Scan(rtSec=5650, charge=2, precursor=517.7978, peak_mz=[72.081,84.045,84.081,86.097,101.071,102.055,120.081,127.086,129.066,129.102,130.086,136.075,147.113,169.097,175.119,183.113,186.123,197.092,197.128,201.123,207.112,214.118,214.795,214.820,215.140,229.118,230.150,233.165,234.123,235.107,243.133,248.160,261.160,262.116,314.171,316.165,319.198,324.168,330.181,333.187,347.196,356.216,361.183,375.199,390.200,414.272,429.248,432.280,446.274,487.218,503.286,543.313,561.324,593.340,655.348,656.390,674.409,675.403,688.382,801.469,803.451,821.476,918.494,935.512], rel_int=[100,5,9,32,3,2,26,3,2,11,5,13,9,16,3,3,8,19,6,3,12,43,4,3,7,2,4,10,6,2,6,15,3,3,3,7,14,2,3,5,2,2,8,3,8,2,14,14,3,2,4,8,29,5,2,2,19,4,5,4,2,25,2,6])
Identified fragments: imm. V = 72.081 | b2 = 214.118 | imm. L/I = 86.097 | y5 = 561.324 | imm. F = 120.081 | y7 = 821.476 | b2-NH3 = 197.092 | y6 = 674.409 | y2 = 248.160 | y3 = 319.198 | y4 = 432.280 | y1-H2O = 129.102 | internal FI-CO = 233.165 | y1 = 147.113 | imm. K-NH3 = 84.081 | a2 = 186.123 | y5-H2O = 543.313 | b3 = 361.183 | internal FIE = 390.200 | internal IE-CO = 215.140 | internal NF-CO = 234.123 | y8 = 935.512 | internal IE = 243.133 | imm. E-H2O = 84.045 | y1-NH3 = 130.086 | y2-H2O = 230.150 | internal FIEL = 503.286 | internal FI = 261.160 | internal NF = 262.116 | internal NFI = 375.199 | internal ELA = 314.171 | y8-NH3 = 918.494 | y4-H2O = 414.272 | internal IEL = 356.216 | y6-H2O = 656.390 | imm. E = 102.055
Sequence: VNFIELATK - almost certain, 99%
Mods: none
Bond coverage: 8 of 8
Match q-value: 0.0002
Residues the ladder does not order: none

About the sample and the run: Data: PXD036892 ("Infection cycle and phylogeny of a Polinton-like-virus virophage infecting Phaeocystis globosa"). Protease for the digest: trypsin. Fragmentation technique: HCD.